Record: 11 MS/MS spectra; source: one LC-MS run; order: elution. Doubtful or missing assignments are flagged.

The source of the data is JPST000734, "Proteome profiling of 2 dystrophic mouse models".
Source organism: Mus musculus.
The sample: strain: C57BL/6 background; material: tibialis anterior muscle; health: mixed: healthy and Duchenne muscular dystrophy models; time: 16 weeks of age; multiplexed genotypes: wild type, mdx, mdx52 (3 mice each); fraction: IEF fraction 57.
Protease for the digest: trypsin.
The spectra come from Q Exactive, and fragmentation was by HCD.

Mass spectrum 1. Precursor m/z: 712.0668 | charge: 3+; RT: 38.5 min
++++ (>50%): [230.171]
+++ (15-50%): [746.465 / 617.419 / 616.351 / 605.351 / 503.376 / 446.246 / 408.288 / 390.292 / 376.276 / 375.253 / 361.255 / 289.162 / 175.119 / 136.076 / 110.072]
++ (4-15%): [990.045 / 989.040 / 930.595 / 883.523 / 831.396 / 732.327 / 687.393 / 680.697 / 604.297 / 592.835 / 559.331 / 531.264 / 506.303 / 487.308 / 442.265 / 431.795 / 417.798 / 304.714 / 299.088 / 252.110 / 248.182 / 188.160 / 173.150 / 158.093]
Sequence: (tmt)-SELGASSEN(deam)VDVIAK(tmt)R (confidence 0.50); or (tmt)-SELGASSENVDVIAK(tmt)R selected as M+1 (confidence 0.25)
A deamidated peptide is hard to tell from a heavier isotope of the unmodified one.
Interpreted peaks, taking the likeliest candidate:
m/z 175.119: y1
m/z 408.288: y5 2+
m/z 930.595: y6
m/z 446.246: b2
m/z 559.331: b3
m/z 616.351: b4
m/z 687.393: b5
m/z 158.093: y1-NH3
m/z 230.171: whole tag

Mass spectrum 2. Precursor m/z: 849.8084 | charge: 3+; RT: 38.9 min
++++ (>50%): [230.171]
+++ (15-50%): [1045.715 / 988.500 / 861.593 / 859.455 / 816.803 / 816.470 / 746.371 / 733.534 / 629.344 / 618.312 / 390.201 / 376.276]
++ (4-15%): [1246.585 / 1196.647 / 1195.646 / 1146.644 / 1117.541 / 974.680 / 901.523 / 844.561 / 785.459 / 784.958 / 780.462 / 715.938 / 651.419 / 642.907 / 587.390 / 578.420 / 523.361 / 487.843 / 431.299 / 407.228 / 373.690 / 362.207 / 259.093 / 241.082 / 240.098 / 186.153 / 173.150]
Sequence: (tmt)-C(cam)K(succ)QLEEEQQALQK(tmt)K(tmt) (confidence 0.90)
Share of listed intensity explained: 70% | Cleavages seen: 13 of 13
Interpreted peaks:
m/z 376.276: y1
m/z 733.534: y2
m/z 861.593: y3
m/z 431.299: y3 2+
m/z 974.680: y4
m/z 487.843: y4 2+
m/z 1045.715: y5
m/z 523.361: y5 2+
m/z 587.390: y6 2+
m/z 651.419: y7 2+
m/z 715.938: y8 2+
m/z 780.462: y9 2+
m/z 901.523: y11 2+
m/z 390.201: b1
m/z 618.312: b2
m/z 746.371: b3
m/z 373.690: b3 2+
m/z 859.455: b4
m/z 988.500: b5
m/z 1117.541: b6
m/z 1246.585: b7
m/z 844.561: y3-NH3
m/z 642.907: y7-NH3 2+
m/z 362.207: a1
m/z 241.082: internal EE-H2O
m/z 259.093: internal EE
m/z 230.171: whole tag

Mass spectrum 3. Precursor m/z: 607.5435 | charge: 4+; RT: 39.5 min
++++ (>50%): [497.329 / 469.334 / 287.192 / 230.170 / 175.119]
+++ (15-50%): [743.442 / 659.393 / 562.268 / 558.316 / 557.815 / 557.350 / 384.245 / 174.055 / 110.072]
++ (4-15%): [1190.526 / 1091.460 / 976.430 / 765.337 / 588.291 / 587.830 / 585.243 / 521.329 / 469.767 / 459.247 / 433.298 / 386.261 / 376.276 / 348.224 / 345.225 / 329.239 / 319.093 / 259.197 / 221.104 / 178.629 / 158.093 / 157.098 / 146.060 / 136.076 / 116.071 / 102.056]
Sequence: (tmt)-GPLPSN(deam)GVM(ox)HVDEC(cam)VEFHR selected as M+1 (confidence 0.90)
Share of listed intensity explained: 59% | Cleavages seen: 9 of 18
Interpreted peaks:
m/z 175.119: y1
m/z 459.247: y3
m/z 588.291: y4
m/z 976.430: y7
m/z 1091.460: y8
m/z 1190.526: y9
m/z 287.192: b1
m/z 384.245: b2
m/z 497.329: b3
m/z 158.093: y1-NH3
m/z 259.197: a1
m/z 469.334: a3
m/z 157.098: internal GV
m/z 102.056: imm E
m/z 110.072: imm H
m/z 230.170: whole tag

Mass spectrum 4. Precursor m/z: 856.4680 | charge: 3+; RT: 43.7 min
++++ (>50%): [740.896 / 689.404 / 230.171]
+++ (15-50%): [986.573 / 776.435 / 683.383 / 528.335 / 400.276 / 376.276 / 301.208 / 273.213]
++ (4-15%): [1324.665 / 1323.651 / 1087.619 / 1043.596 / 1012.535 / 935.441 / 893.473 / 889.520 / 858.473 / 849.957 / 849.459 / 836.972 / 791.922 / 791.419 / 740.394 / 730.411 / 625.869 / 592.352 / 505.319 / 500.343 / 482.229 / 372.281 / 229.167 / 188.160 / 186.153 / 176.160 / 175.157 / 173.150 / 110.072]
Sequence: (tmt)-AVQW(ox)YK(tmt)DDTPLSPSEK(tmt) (confidence 0.75)
Interpreted peaks:
m/z 376.276: y1
m/z 505.319: y2
m/z 592.352: y3
m/z 689.404: y4
m/z 776.435: y5
m/z 889.520: y6
m/z 986.573: y7
m/z 1087.619: y8
m/z 301.208: b1
m/z 400.276: b2
m/z 528.335: b3
m/z 730.411: b4
m/z 893.473: b5
m/z 625.869: b6 2+
m/z 683.383: b7 2+
m/z 740.896: b8 2+
m/z 791.419: b9 2+
m/z 273.213: a1
m/z 372.281: a2
m/z 500.343: a3
m/z 230.171: whole tag
m/z 791.922: b9 2+ isotope

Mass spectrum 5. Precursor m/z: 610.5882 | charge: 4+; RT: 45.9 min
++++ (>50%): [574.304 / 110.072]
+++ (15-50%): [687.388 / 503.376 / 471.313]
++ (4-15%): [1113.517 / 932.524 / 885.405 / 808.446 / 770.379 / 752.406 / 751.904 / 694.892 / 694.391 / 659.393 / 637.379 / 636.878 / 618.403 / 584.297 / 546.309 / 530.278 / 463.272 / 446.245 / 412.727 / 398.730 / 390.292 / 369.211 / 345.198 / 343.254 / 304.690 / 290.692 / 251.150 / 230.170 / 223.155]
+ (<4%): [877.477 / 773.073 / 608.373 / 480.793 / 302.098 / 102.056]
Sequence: none found

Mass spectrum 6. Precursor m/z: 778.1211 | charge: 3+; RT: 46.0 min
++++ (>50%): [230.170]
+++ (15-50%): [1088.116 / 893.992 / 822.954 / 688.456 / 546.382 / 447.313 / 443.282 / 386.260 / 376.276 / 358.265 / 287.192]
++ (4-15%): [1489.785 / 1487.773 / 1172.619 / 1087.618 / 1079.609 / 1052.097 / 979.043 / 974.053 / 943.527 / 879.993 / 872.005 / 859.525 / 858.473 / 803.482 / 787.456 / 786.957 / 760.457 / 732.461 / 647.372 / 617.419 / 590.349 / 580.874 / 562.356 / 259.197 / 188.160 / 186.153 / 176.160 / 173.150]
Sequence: (tmt)-GVGFGLVD(-h2o)SEK(tmt)DAAVAK(tmt) (confidence 0.65); or (tmt)-GVGFGLVDSE(-h2o)K(tmt)DAAVAK(tmt) (confidence 0.15); or (tmt)-GVGFGLVDS(-h2o)EK(tmt)DAAVAK(tmt) (confidence 0.10)
Same sequence; the site is what is uncertain.
Interpreted peaks, taking the likeliest candidate:
m/z 376.276: y1
m/z 447.313: y2
m/z 546.382: y3
m/z 617.419: y4
m/z 688.456: y5
m/z 803.482: y6
m/z 580.874: y7 2+
m/z 786.957: y11 2+
m/z 872.005: y13 2+
m/z 974.053: y15 2+
m/z 287.192: b1
m/z 386.260: b2
m/z 443.282: b3
m/z 590.349: b4
m/z 647.372: b5
m/z 760.457: b6
m/z 859.525: b7
m/z 1172.619: b10
m/z 822.954: b12 2+
m/z 858.473: b13 2+
m/z 893.992: b14 2+
m/z 943.527: b15 2+
m/z 979.043: b16 2+
m/z 259.197: a1
m/z 358.265: a2
m/z 562.356: a4
m/z 732.461: a6
m/z 230.170: whole tag
m/z 787.456: y11 2+ isotope

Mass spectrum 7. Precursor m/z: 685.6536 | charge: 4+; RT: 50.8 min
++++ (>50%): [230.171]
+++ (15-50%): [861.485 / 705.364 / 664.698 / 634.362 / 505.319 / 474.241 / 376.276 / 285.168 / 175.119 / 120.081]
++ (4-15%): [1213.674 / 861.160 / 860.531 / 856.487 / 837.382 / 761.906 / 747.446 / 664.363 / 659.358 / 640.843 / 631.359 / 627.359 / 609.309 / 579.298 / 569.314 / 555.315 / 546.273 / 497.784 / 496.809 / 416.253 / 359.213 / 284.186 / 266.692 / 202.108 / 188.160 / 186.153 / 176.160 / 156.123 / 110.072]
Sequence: (tmt)-EDK(tmt)YE(me)E(me)EIK(tmt)LLEEK(tmt) (confidence 0.80); or (tmt)-EDK(tmt)YE(me)EE(me)IK(tmt)LLEEK(tmt) (confidence 0.05)
Same sequence; the site is what is uncertain.
Interpreted peaks, taking the likeliest candidate:
m/z 376.276: y1
m/z 505.319: y2
m/z 634.362: y3
m/z 747.446: y4
m/z 860.531: y5
m/z 359.213: b1
m/z 474.241: b2
m/z 416.253: b3 2+
m/z 497.784: b4 2+
m/z 569.314: b5 2+
m/z 640.843: b6 2+
m/z 705.364: b7 2+
m/z 761.906: b8 2+
m/z 627.359: b9 3+
m/z 230.171: whole tag

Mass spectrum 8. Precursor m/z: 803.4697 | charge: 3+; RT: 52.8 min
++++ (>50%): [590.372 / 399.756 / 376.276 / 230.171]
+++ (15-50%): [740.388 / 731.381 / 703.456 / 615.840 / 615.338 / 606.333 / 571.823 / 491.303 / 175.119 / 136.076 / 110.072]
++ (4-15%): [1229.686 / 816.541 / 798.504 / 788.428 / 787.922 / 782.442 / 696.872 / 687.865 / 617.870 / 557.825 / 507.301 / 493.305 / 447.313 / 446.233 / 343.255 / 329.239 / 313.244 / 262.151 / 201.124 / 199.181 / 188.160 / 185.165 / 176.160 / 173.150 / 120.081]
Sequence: (tmt)-RAIIDNTESYSLLIVDK(tmt) (confidence 0.99)
Share of listed intensity explained: 78% | Cleavages seen: 11 of 16
Interpreted peaks:
m/z 376.276: y1
m/z 491.303: y2
m/z 590.372: y3
m/z 703.456: y4
m/z 816.541: y5
m/z 798.504: b5
m/z 399.756: b5 2+
m/z 507.301: b7 2+
m/z 571.823: b8 2+
m/z 615.338: b9 2+
m/z 696.872: b10 2+
m/z 740.388: b11 2+
m/z 606.333: b9-H2O 2+
m/z 687.865: b10-H2O 2+
m/z 731.381: b11-H2O 2+
m/z 787.922: b12-H2O 2+
m/z 201.124: internal SL
m/z 136.076: imm Y
m/z 230.171: whole tag
m/z 615.840: b9 2+ isotope
m/z 788.428: b12-H2O 2+ isotope

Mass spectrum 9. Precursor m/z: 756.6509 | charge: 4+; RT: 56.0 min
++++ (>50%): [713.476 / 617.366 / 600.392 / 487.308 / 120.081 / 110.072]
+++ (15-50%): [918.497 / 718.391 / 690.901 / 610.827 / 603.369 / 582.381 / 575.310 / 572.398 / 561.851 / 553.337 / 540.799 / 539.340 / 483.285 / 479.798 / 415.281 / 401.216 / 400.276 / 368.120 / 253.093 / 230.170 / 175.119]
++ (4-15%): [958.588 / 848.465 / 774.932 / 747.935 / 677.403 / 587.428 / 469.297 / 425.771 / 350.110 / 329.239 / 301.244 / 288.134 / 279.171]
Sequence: no peptide assigned

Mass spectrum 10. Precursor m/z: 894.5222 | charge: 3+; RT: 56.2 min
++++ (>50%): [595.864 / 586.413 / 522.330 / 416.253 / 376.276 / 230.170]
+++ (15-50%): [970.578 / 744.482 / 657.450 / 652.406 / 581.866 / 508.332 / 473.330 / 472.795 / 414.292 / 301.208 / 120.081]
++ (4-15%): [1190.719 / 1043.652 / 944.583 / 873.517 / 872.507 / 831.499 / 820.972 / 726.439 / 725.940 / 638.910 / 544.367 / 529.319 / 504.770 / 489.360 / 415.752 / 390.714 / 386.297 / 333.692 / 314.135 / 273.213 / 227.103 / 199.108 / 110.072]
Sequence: (tmt)-K(tmt)EDLVFIFW(kyn)APESAPLK(tmt) (confidence 0.90)
Share of listed intensity explained: 76% | Cleavages seen: 13 of 16
Interpreted peaks:
m/z 376.276: y1
m/z 489.360: y2
m/z 586.413: y3
m/z 657.450: y4
m/z 744.482: y5
m/z 970.578: y7
m/z 831.499: b3
m/z 416.253: b3 2+
m/z 944.583: b4
m/z 472.795: b4 2+
m/z 1043.652: b5
m/z 522.330: b5 2+
m/z 1190.719: b6
m/z 595.864: b6 2+
m/z 652.406: b7 2+
m/z 725.940: b8 2+
m/z 820.972: b9 2+
m/z 199.108: internal PE-CO
m/z 227.103: internal PE
m/z 314.135: internal PES
m/z 120.081: imm F
m/z 230.170: whole tag
m/z 726.439: b8 2+ isotope

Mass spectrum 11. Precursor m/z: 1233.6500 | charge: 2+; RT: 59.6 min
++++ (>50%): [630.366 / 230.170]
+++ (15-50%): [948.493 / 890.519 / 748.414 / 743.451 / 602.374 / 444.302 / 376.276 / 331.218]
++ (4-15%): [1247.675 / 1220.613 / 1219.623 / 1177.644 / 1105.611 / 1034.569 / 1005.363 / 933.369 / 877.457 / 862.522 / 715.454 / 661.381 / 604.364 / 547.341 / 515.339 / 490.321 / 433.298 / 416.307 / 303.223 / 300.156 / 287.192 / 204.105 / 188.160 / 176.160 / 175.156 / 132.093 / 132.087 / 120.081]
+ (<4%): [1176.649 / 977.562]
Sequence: (tmt)-TLADLFSGAAAAAEAESGGGGGK(tmt) (confidence 0.75)
Interpreted peaks:
m/z 376.276: y1
m/z 433.298: y2
m/z 490.321: y3
m/z 547.341: y4
m/z 604.364: y5
m/z 661.381: y6
m/z 748.414: y7
m/z 877.457: y8
m/z 948.493: y9
m/z 1219.623: y12
m/z 331.218: b1
m/z 444.302: b2
m/z 515.339: b3
m/z 630.366: b4
m/z 743.451: b5
m/z 890.519: b6
m/z 1034.569: b8
m/z 1105.611: b9
m/z 1176.649: b10
m/z 1247.675: b11
m/z 303.223: a1
m/z 416.307: a2
m/z 602.374: a4
m/z 715.454: a5
m/z 862.522: a6
m/z 300.156: internal LAD
m/z 120.081: imm F
m/z 230.170: whole tag
m/z 1177.644: b10 isotope